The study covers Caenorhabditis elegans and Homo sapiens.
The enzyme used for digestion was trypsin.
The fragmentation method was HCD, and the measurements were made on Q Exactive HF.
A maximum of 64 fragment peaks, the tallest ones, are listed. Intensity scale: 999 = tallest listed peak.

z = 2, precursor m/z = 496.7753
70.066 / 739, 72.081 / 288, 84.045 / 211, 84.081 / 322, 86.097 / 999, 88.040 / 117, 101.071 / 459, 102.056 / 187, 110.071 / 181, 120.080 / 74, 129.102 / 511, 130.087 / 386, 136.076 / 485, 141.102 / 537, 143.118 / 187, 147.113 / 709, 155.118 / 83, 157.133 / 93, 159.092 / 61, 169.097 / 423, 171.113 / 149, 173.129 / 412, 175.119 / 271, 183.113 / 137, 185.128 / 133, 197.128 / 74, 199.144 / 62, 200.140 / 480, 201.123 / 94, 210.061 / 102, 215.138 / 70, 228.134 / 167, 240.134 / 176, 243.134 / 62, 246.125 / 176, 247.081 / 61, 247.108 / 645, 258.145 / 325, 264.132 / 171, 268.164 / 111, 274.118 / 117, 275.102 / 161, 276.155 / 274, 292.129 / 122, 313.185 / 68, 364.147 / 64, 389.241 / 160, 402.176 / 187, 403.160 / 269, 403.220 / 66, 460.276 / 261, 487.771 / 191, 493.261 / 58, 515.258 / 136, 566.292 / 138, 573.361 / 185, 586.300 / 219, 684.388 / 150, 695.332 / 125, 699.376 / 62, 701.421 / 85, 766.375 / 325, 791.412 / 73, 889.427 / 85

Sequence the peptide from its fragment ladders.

A neutral mass of 991.536 Da follows from the precursor at m/z 496.7753 with charge 2+.

y series | from C-terminus | start H2O + H+ (19.018):
y1 147.113: +128.095 = K
y2 276.155: +129.042 = E
y3 389.241: +113.086 = L/I
y4 460.276: +71.035 = A
y5 573.361: +113.085 = L/I
y6 701.421: +128.060 = Q
The whole peptide (MH+) lies 291.12 above the last y ion, matching a gap (could be Q + Y, in either order)

From these steps alone: (291.12 Da)QLALEK. Mass does not tell L from I, so L stands for either.

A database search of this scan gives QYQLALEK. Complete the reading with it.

Gap 291.12 -> QY (291.122)
The whole peptide comes to 991.534 Da, against 991.536 measured.

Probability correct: 99%
Interpreted peaks: 147.113 y1+ +K, 276.155 y2+ +E, 389.241 y3+ +L, 460.276 y4+ +A, 573.361 y5+ +L, 701.421 y6+ +Q, 292.129 b2+ +QY, 129.102 y1-H2O+, 130.087 y1-NH3+, 258.145 y2-H2O+, 684.388 y6-NH3+, 274.118 b2-H2O+, 275.102 b2-NH3+, 402.176 b3-H2O+, 403.160 b3-NH3+, 515.258 b4-H2O+, 586.300 b5-H2O+, 699.376 b6-H2O+, 101.071 a1+, 264.132 a2+, 487.771 parent-H2O++, 157.133 int LA-CO, 185.128 int LA, 215.138 int LE-CO, 243.134 int LE, 313.185 int QLA, 84.045 imm. E-H2O, 84.081 imm. K-NH3, 86.097 imm. L/I, 102.056 imm. E, 136.076 imm. Y